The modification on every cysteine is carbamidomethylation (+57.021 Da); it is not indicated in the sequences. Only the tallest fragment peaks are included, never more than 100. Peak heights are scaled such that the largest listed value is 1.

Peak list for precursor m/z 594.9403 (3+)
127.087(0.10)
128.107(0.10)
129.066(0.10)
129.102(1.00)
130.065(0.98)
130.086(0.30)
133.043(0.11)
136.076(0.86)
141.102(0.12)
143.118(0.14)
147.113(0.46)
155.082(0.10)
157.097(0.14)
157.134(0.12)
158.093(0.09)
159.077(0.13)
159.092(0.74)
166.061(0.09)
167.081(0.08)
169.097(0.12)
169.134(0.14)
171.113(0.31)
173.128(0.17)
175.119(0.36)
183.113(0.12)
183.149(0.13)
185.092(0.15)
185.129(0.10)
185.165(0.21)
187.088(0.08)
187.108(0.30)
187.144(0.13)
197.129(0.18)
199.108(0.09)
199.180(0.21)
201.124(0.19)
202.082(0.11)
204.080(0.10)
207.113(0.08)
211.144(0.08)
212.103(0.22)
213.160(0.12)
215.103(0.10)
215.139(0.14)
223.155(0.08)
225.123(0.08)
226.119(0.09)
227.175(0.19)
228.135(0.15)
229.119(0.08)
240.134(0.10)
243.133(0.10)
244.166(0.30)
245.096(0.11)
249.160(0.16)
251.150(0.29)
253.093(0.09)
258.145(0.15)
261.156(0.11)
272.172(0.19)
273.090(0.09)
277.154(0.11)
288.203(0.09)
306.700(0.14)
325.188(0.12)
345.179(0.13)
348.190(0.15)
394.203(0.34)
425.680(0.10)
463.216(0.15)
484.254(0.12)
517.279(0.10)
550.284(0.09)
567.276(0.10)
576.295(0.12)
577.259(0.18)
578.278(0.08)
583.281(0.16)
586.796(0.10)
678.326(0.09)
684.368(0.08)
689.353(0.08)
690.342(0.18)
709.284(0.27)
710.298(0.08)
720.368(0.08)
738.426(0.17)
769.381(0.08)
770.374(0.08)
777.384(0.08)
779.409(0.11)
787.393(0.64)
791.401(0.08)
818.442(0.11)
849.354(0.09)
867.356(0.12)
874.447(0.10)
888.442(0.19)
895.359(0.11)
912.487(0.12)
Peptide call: LHGDDNGWTPNLDSNK (very high)
Mods: none
Calculated mass: 1781.7969 Da
Precursor error: +1.2 ppm
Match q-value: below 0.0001
From protein: Neuropilin-2 (NRP2, O60462)
Precursor neutral mass: 1781.799 Da
Marked peaks: 129.102 [y1-H2O] | 130.086 [y1-NH3] | 147.113 [y1] | 159.092 [imm W] | 212.103 [b4²⁺] | 223.155 [a2] | 251.150 [b2] | 261.156 [y2] | 325.188 [internal PNL] | 348.190 [y3] | 394.203 [y7²⁺] | 463.216 [y4] | 576.295 [y5] | 690.342 [y6] | 709.284 [b7] | 769.381 [y7-H2O] | 770.374 [y7-NH3] | 787.393 [y7] | 888.442 [y8] | 895.359 [b8]

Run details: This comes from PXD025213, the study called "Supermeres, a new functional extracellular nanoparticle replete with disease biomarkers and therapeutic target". In terms of species, the sample is from Homo sapiens. Digestion protease: trypsin. Measured on Q Exactive Plus (HCD).